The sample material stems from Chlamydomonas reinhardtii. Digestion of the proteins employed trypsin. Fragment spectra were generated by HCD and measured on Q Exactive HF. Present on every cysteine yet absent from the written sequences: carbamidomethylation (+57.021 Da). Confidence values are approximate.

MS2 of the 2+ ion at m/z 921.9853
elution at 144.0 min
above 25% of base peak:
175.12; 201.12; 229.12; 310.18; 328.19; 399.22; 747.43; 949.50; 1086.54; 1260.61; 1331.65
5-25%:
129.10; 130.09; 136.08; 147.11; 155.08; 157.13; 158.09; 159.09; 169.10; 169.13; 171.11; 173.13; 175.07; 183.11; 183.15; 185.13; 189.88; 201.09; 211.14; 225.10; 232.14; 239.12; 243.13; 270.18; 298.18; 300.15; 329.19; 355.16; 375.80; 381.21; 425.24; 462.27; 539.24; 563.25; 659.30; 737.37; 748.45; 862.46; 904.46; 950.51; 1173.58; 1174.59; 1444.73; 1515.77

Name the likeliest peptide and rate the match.
EVVALASSHSDATLSSLR
How sure: confident

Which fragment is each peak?
y1 (175.12) | y4 (462.27) | y7 (747.43) | y8 (862.46) | y9 (949.50) | y10 (1086.54) | y11 (1173.58) | y12 (1260.61) | y13 (1331.65) | y14 (1444.73) | y15 (1515.77) | b2 (229.12) | b3 (328.19) | b4 (399.22) | y1-NH3 (158.09) | b3-H2O (310.18) | b4-H2O (381.21) | a2 (201.12) | internal-AL-CO (157.13) | internal-VA (171.11) | internal-SS (175.07) | internal-AL (185.13) | internal-SH (225.10) | internal-VVA (270.18)

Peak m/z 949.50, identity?
The identity of the m/z 949.50 peak is y9: the last 9 residues (SDATLSSLR), charge 1+.

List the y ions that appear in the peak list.
y1, y4, y7, y8, y9, y10, y11, y12, y13, y14 and y15.

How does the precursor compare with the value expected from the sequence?
The mass error is +4.2 ppm, as the calculated m/z is 921.9814.

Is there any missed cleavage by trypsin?
Missed sites: 0.